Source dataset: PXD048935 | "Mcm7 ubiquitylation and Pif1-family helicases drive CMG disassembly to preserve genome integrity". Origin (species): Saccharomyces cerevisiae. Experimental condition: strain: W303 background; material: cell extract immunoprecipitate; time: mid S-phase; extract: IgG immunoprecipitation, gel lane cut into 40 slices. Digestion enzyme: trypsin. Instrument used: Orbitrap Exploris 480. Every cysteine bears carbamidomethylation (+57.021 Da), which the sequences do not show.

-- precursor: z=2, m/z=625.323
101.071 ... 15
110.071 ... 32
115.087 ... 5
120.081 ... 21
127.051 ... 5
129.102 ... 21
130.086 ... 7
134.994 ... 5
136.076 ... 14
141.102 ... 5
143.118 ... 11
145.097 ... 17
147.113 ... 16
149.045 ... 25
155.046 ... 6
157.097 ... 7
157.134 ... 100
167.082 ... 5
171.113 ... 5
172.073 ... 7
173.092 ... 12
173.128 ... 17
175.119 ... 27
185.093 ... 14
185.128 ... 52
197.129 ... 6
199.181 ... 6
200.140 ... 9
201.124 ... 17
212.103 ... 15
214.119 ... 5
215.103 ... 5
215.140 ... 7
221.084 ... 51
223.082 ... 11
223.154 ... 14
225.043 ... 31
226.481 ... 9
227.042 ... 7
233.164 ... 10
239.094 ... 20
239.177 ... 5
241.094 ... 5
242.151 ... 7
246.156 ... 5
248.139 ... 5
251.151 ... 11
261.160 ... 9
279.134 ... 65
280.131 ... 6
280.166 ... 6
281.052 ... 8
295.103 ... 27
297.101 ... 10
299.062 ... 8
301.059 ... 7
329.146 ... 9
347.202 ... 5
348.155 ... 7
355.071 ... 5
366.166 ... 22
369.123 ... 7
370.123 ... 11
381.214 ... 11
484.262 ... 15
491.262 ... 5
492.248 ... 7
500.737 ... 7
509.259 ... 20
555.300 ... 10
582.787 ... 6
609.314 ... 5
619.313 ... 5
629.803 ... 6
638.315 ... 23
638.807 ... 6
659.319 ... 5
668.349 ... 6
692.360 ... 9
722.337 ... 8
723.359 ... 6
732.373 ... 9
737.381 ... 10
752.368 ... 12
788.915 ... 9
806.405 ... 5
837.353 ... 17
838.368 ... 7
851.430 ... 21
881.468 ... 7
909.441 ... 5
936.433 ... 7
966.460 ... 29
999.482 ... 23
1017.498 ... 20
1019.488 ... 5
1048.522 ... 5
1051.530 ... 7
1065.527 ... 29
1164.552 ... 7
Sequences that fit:
* AIVDNVEQSFK	0.99
PTMs: none
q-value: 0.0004
Protein's organism: Saccharomyces cerevisiae
Fragment ions:
immonium Q	101.071
immonium F	120.081
y1-H2O	129.102
y1-NH3	130.086
y1	147.113
a2	157.134
b2	185.128
internal-VDN	329.146
y3	381.214
y4-H2O	491.262
y4-NH3	492.248
y5	638.315
b7-H2O	723.359
y6	737.381
y7	851.430
y8	966.460
y9	1065.527